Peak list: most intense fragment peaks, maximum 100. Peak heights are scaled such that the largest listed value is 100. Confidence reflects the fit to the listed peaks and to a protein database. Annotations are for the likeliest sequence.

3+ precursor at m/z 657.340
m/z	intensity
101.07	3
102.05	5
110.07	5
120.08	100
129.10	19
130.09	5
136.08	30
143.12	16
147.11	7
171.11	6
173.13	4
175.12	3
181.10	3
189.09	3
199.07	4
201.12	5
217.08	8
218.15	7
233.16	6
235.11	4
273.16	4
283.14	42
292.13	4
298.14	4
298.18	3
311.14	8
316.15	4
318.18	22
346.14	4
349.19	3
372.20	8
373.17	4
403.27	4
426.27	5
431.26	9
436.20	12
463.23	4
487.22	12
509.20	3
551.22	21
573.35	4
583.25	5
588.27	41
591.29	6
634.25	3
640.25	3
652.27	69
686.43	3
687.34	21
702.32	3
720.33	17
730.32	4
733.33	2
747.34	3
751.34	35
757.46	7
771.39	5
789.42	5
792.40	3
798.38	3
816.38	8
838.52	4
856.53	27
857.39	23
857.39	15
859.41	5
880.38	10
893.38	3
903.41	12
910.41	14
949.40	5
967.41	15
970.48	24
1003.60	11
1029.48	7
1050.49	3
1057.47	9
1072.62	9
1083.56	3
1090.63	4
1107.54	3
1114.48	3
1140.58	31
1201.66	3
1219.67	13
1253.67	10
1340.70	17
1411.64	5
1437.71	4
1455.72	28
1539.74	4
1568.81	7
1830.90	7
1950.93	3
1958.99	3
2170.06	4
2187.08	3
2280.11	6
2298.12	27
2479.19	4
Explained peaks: y1+ +R (175.12), y3+ +NM[Oxidation] (436.20), y4+ +D (551.22), y5+ +T (652.27), y6+ +V (751.34), y7+ +E (880.38), y8+ +S (967.41), y9+ +F (1114.48), y12+ +PTV (1411.64), y13+ +K (1539.74), b2+ +GL (171.11), b3+ +F (318.18), b4+ +I (431.26), b7+ +KPT (757.46), b8+ +V (856.53), b9+ +F (1003.60), b10+ +S (1090.63), b11+ +E (1219.67), y3-CH4SO+ (372.20), y4-CH4SO+ (487.22), y5-CH4SO+ (588.27), y6-CH4SO+ (687.34), y6-H2O+ (733.33), y7-CH4SO+ (816.38), y8-H2O+ (949.40), b8-H2O+ (838.52), b10-H2O+ (1072.62), b11-H2O+ (1201.66), a2+ (143.12), a4+ (403.27), internal SEV-H2O (298.14), internal PTV (298.18), internal SEV (316.15), internal KPTV (426.27), E immonium (102.05), F immonium (120.08)
Possible sequences:
  GLFIKPTVFSEVTDNM[Oxidation]R | 99%
Explained intensity: 50% | Cleavages seen: 13 of 16 | Observed mass: 1968.998 Da | Residues whose order the peaks leave open: G1-L2, P6-T7, N15-M16

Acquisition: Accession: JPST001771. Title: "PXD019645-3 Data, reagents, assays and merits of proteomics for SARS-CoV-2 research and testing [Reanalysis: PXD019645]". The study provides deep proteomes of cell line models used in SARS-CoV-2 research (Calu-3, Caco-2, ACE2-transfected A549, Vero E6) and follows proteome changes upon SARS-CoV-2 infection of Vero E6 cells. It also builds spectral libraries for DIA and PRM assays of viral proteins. Sample conditions: material: cells. The protease used was trypsin. For these measurements the instrument was Orbitrap Fusion Lumos.